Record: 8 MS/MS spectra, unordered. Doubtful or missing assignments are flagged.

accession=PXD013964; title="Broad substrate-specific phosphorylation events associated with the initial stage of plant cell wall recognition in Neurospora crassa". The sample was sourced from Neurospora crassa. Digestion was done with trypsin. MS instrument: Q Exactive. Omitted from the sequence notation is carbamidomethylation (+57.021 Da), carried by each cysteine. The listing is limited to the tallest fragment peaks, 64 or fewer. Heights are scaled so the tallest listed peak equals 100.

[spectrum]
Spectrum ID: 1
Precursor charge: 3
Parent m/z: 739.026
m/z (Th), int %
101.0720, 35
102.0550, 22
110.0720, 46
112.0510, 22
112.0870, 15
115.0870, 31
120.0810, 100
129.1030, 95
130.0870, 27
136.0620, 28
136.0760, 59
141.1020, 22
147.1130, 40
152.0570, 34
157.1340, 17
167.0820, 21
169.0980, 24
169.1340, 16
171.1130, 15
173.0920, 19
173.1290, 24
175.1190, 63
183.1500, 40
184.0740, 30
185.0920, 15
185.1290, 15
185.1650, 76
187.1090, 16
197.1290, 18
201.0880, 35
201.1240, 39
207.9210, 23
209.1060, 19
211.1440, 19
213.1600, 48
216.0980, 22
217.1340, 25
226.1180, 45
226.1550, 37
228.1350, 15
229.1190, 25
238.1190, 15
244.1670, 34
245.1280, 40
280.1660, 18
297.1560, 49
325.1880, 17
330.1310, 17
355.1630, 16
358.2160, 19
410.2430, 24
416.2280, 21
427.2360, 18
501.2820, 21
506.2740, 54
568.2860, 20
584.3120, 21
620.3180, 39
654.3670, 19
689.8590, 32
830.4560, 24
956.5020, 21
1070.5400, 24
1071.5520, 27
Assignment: VLAEEYLDINGS(+79.97)PINPYAR picked at isotope +1
Estimated confidence: 75%
Identified fragments:
102.0550 → imm. E
112.0870 → imm. R-17
136.0760 → imm. Y
175.1190 → y(1)
185.1650 → a(2)
213.1600 → b(2)
245.1280 → y(4)-17(2+)
325.1880 → int. PIN
330.1310 → int. AEE
506.2740 → y(4)
620.3180 → y(5)
830.4560 → y(7)
956.5020 → y(9)-98
1070.5400 → y(10)-98
1071.5520 → y(10)-98 isotope

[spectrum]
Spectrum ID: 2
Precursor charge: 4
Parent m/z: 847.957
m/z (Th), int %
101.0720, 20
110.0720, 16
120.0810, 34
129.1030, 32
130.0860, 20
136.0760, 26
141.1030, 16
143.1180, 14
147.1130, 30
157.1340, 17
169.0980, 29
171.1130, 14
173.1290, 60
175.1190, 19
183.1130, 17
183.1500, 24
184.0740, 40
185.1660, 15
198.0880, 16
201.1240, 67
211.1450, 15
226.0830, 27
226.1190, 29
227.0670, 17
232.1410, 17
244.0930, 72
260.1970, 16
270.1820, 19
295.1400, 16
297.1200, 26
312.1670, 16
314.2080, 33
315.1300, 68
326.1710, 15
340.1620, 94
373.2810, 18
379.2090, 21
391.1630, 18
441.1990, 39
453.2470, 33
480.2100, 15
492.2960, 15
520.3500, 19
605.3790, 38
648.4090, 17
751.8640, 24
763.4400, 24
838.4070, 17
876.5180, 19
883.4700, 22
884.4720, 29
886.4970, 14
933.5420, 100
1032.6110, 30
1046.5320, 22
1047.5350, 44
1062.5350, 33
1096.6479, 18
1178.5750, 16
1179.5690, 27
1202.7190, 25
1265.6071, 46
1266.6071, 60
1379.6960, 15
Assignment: TVLMM(+15.99)GGKVEPIDDMPAGNIVGLVGIDQFLLK picked at isotope +2
Estimated confidence: 50%
Lower-ranked matches: TVLM(+15.99)MGGKVEPIDDMPAGNIVGLVGIDQFLLK picked at isotope +2 (confidence 30%); TVLMM(+15.99)GGKVEPIDDMPAGN(+0.98)IVGLVGIDQFLLK picked at isotope +1 (confidence 5%)
From protein: Elongation factor 2 (cot-3, Q96X45); Organism: Neurospora crassa
Identified fragments under the best match:
101.0720 → imm. Q
120.0810 → imm. F
129.1030 → y(1)-18
130.0860 → y(1)-17
147.1130 → y(1)
173.1290 → a(2)
183.1130 → b(2)-18
201.1240 → b(2)
226.1190 → int. PAG
260.1970 → y(2)
270.1820 → int. IVG
314.2080 → b(3)
326.1710 → int. VEP
340.1620 → int. PAGN
373.2810 → y(3)
391.1630 → int. DQF
441.1990 → int. PIDD
453.2470 → int. PAGNI
520.3500 → y(4)
648.4090 → y(5)
751.8640 → b(14)(2+)
763.4400 → y(6)
876.5180 → y(7)
933.5420 → y(8)
1032.6110 → y(9)
1062.5350 → b(10)
1202.7190 → y(11)

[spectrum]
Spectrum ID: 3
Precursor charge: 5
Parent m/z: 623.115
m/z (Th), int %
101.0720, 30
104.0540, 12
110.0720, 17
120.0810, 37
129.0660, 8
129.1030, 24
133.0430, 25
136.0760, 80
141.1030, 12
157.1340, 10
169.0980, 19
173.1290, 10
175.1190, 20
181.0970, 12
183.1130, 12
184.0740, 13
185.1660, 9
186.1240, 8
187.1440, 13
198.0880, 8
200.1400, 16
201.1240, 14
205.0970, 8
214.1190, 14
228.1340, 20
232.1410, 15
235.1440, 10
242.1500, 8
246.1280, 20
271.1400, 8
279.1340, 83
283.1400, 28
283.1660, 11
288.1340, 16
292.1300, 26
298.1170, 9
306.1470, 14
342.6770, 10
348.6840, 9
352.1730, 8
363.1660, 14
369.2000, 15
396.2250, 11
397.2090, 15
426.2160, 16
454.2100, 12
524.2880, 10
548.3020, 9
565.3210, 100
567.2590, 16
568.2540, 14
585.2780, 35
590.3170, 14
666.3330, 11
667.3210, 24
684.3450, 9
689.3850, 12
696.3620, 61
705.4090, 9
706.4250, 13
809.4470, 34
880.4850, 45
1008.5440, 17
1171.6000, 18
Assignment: QWGVNVQCLSGSPANLQVYQAIMPVHGR picked at isotope +2
Estimated confidence: 75%
Lower-ranked matches: QWGVNVQCLSGSPAN(+0.98)LQVYQAIMPVHGR picked at isotope +1 (confidence 10%)
From protein: Serine hydroxymethyltransferase, cytosolic (for, P34898); Organism: Neurospora crassa
Identified fragments under the best match:
101.0720 → a(1)
104.0540 → imm. M
110.0720 → imm. H
133.0430 → imm. C(cam)
136.0760 → imm. Y
141.1030 → int. PA-28
169.0980 → int. PA
173.1290 → int. LS-28
175.1190 → y(1)
183.1130 → int. LS-18
186.1240 → int. VN-28
200.1400 → int. VQ-28
201.1240 → int. LS
214.1190 → int. VN
228.1340 → int. VQ
232.1410 → y(2)
242.1500 → int. LQ
271.1400 → int. GVN
283.1400 → int. PAN
283.1660 → y(5)(2+)
292.1300 → int. YQ
298.1170 → b(2)-17
348.6840 → y(6)(2+)
352.1730 → y(3)-17
363.1660 → int. YQA
369.2000 → y(3)
396.2250 → int. PANL
454.2100 → b(4)-17
565.3210 → y(5)
568.2540 → b(5)-17
585.2780 → b(5)
666.3330 → b(6)-18
667.3210 → b(6)-17
684.3450 → b(6)
696.3620 → y(6)
809.4470 → y(7)
880.4850 → y(8)
1008.5440 → y(9)
1171.6000 → y(10)

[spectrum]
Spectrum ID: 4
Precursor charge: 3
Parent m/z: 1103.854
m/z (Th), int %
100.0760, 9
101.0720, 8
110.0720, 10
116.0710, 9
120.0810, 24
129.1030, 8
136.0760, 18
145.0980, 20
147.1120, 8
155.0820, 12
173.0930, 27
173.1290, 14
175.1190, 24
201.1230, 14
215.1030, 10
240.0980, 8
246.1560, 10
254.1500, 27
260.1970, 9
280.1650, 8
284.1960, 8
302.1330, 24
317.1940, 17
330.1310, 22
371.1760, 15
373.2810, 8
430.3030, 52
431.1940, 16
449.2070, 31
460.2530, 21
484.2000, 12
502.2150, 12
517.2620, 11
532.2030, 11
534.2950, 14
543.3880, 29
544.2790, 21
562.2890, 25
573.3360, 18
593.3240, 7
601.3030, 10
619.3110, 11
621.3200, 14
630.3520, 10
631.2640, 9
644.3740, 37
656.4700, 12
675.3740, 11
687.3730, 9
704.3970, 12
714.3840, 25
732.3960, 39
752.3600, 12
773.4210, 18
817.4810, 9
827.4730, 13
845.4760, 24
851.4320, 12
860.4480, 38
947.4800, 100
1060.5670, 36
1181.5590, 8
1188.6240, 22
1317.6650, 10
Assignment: ATVDDFPLCIHMVSNEYEQLSSEALE(+14.02)AAR
Estimated confidence: 90%
Chemical formula: C142H221N37O50S2; Explained intensity: 54%; From protein: 60S ribosomal protein L10 (NCU08964, Q7S7F0); Organism: Neurospora crassa
Identified fragments:
101.0720 → imm. Q
110.0720 → imm. H
120.0810 → imm. F
136.0760 → imm. Y
145.0980 → a(2)
155.0820 → b(2)-18
173.0930 → b(2)
173.1290 → int. TV-28
175.1190 → y(1)
201.1230 → int. TV
215.1030 → int. VD
246.1560 → y(2)
254.1500 → b(3)-18
317.1940 → y(3)
330.1310 → int. VDD
371.1760 → int. PLC
460.2530 → y(4)
484.2000 → b(5)-18
502.2150 → b(5)
573.3360 → y(5)
621.3200 → int. PLCIH
644.3740 → y(6)
752.3600 → int. PLCIHM
773.4210 → y(7)
860.4480 → y(8)
947.4800 → y(9)
1060.5670 → y(10)
1188.6240 → y(11)
1317.6650 → y(12)

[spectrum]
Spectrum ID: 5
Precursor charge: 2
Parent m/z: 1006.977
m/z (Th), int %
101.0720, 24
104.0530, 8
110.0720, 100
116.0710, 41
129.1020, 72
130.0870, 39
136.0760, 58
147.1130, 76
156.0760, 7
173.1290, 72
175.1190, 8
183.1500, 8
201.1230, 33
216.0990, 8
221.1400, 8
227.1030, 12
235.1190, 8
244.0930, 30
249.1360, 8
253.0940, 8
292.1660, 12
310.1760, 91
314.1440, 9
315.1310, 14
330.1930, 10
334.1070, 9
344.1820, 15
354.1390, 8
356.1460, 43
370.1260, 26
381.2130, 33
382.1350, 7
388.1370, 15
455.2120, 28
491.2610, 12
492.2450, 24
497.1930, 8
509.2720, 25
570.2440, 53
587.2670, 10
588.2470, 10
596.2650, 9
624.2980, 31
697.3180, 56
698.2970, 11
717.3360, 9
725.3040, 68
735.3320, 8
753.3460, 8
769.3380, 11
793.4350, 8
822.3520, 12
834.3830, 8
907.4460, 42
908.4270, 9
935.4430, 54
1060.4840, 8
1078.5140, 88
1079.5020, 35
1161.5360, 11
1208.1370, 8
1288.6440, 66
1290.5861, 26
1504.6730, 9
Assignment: TVE(+14.02)EDHPIPEEVDQAYK
Estimated confidence: 85%
Chemical formula: C88H133N21O33; Explained intensity: 85%; From protein: Plasma membrane ATPase (pma-1, P07038); Organism: Neurospora crassa
Identified fragments:
101.0720 → imm. Q
110.0720 → imm. H
129.1020 → y(1)-18
130.0870 → y(1)-17
136.0760 → imm. Y
147.1130 → y(1)
173.1290 → a(2)
201.1230 → b(2)
216.0990 → int. DQ-28
227.1030 → int. PE
235.1190 → int. HP
244.0930 → int. DQ
253.0940 → int. DH
292.1660 → y(2)-18
310.1760 → y(2)
315.1310 → int. DQA
344.1820 → b(3)
356.1460 → int. PEE
370.1260 → int. E(+14.02)ED-18
381.2130 → y(3)
382.1350 → int. EDH
388.1370 → int. E(+14.02)ED
455.2120 → b(4)-18
491.2610 → y(4)-18
492.2450 → y(4)-17
509.2720 → y(4)
570.2440 → b(5)-18
588.2470 → b(5)
624.2980 → y(5)
697.3180 → a(6)
698.2970 → int. PEEVDQ
725.3040 → b(6)
822.3520 → b(7)
907.4460 → a(8)
935.4430 → b(8)
1060.4840 → y(9)-18
1078.5140 → y(9)
1161.5360 → b(10)
1288.6440 → y(11)
1290.5861 → b(11)
1504.6730 → b(13)

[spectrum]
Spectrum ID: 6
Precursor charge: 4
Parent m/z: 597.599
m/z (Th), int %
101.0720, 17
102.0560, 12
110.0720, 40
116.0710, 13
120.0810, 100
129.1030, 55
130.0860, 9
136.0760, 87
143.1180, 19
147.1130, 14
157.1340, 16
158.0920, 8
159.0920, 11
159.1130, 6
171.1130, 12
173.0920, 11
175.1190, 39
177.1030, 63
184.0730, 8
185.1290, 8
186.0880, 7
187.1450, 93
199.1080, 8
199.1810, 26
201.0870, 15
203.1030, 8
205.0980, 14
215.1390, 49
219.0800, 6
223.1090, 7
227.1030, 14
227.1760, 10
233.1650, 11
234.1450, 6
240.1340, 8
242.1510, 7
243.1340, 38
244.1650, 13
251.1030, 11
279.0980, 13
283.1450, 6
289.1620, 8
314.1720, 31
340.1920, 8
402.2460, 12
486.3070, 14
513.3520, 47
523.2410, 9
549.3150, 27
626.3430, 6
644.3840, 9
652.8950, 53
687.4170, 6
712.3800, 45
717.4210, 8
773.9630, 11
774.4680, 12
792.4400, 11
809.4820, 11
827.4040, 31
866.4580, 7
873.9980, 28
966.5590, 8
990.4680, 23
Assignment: not identified

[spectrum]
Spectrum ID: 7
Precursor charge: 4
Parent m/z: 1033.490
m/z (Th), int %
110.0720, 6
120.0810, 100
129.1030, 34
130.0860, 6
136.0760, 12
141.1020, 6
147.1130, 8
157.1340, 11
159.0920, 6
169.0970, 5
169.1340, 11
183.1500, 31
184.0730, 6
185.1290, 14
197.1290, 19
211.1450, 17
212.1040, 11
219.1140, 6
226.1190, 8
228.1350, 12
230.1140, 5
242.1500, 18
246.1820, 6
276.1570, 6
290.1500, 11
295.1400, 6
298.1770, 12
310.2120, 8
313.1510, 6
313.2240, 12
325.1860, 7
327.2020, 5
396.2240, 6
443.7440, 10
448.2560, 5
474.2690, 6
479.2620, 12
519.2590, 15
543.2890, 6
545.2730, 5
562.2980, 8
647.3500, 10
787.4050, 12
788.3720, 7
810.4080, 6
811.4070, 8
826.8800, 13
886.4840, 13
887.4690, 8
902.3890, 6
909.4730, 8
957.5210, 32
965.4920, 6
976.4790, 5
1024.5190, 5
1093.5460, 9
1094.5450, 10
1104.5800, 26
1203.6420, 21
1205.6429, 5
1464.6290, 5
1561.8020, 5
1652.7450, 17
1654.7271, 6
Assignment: KVGYNPAGVAFVPISGFN(+0.98)GDNMLEPSTNCPWYKGWEK
Estimated confidence: 60%
Lower-ranked matches: KVGYNPAGVAFVPISGFNGDN(+0.98)MLEPSTNCPWYKGWEK (confidence 15%); KVGYNPAGVAFVPISGFNGDNMLEPSTNCPWYKGWEK picked at isotope +1 (confidence 5%)
Identified fragments under the best match:
120.0810 → imm. F
129.1030 → y(1)-18
130.0860 → y(1)-17
136.0760 → imm. Y
141.1020 → int. PA-28
147.1130 → y(1)
159.0920 → imm. W
169.0970 → int. PA
169.1340 → int. VP-28
197.1290 → int. VP
211.1450 → b(2)-17
212.1040 → int. NP
219.1140 → int. AF
226.1190 → int. PAG
228.1350 → int. AGV
276.1570 → y(2)
298.1770 → int. PIS
310.2120 → int. VPI
325.1860 → int. PAGV
396.2240 → int. PAGVA
443.7440 → b(9)(2+)
448.2560 → b(4)
479.2620 → b(10)(2+)
519.2590 → y(4)
543.2890 → int. PAGVAF
545.2730 → b(5)-17
562.2980 → b(5)
647.3500 → y(5)
787.4050 → b(8)
810.4080 → y(6)
826.8800 → y(13)(2+)
886.4840 → b(9)
957.5210 → b(10)
1093.5460 → y(8)
1094.5450 → y(8) isotope
1104.5800 → b(11)
1203.6420 → b(12)
1464.6290 → y(25)(2+)
1652.7450 → y(13)

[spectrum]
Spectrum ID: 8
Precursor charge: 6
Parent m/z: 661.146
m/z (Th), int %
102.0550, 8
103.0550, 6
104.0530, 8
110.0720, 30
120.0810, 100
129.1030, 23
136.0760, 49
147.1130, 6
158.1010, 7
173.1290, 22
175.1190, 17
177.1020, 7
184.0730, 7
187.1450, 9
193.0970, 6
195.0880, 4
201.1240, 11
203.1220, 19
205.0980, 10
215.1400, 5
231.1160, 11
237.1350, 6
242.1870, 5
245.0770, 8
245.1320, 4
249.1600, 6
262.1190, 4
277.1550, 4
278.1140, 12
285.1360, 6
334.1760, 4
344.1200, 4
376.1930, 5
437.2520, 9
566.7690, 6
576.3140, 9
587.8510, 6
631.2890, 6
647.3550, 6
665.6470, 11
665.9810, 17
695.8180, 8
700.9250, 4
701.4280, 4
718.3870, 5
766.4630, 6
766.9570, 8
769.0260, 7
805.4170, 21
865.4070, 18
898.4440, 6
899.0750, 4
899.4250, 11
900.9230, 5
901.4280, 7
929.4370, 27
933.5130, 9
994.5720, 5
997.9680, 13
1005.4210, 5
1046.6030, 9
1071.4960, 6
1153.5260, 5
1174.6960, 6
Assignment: MVLSGEGSDEIFGGYLYFHGAPNKEEFHEECVRR picked at isotope +2
Estimated confidence: 90%
Chemical formula: C175H255N47O55S2; Explained intensity: 68%; From protein: asparagine synthase (glutamine-hydrolyzing) (NCU04303, Q1K728); Organism: Neurospora crassa
Identified fragments:
102.0550 → imm. E
104.0530 → imm. M
110.0720 → imm. H
120.0810 → imm. F
136.0760 → imm. Y
173.1290 → int. LS-28
175.1190 → y(1)
177.1020 → int. FG-28
195.0880 → int. HG
201.1240 → int. LS
203.1220 → a(2)
205.0980 → int. FG
231.1160 → b(2)
245.0770 → int. DE
249.1600 → int. YL-28
262.1190 → int. FGG
277.1550 → int. YL
278.1140 → int. GGY
285.1360 → int. FH
334.1760 → int. GYL
566.7690 → y(8)(2+)
631.2890 → y(9)(2+)
665.6470 → y(16)(3+)
665.9810 → y(16)(3+) isotope
695.8180 → y(10)(2+)
769.0260 → y(18)(3+)
865.4070 → y(13)(2+)
900.9230 → y(14)(2+)
901.4280 → y(14)(2+) isotope
929.4370 → y(15)(2+)
997.9680 → y(16)(2+)
1005.4210 → b(10)
1071.4960 → y(17)(2+)